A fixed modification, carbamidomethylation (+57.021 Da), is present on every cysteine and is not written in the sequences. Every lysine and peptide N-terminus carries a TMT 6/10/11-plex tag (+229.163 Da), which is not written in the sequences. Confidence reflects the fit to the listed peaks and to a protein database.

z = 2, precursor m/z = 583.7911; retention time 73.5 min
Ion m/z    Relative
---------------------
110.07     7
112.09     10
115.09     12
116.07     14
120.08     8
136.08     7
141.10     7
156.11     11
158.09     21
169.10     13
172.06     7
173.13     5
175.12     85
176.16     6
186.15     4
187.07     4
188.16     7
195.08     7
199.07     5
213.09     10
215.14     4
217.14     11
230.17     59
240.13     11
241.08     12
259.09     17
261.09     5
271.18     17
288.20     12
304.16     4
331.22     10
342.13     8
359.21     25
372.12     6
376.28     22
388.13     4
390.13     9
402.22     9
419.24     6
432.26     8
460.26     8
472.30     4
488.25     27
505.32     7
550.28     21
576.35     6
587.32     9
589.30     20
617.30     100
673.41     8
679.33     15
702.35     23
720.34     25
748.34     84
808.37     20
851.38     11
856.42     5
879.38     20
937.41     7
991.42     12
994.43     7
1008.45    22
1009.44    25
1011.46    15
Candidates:
1) EEEMMIR [high]
Molecular formula: C45[13C]4H84N11[15N]O16S2 | Calculated mass: 1165.5674 Da | Explained intensity: 65% | Bonds covered: 6 of 6 | From protein: Splicing factor, proline- and glutamine-rich (SFPQ, P23246) | Residues: 575-581 | Neutral mass: 1165.568 Da | Order not fixed by the main ion series: none
Ion assignments: 112.09 -> imm. R-NH3, 158.09 -> y_1-NH3, 175.12 -> y_1, 230.17 -> whole tag, 241.08 -> EE-H2O internal, 259.09 -> EE internal, 261.09 -> EM internal, 271.18 -> y_2-NH3, 288.20 -> y_2, 331.22 -> a_1, 359.21 -> b_1, 372.12 -> EEM-H2O internal, 390.13 -> EEM internal, 402.22 -> y_3-NH3, 419.24 -> y_3, 460.26 -> a_2, 488.25 -> b_2, 550.28 -> y_4, 589.30 -> a_3, 617.30 -> b_3, 679.33 -> y_5, 720.34 -> a_4, 748.34 -> b_4, 808.37 -> y_6, 851.38 -> a_5, 879.38 -> b_5

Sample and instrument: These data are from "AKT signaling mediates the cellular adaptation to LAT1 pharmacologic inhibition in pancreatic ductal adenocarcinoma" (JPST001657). Sampled organism(s): Homo sapiens. The sample: strain: MIA PaCa-2; material: cells. Protein digestion was performed with trypsin. The mass spectrometer used for acquisition was Q Exactive.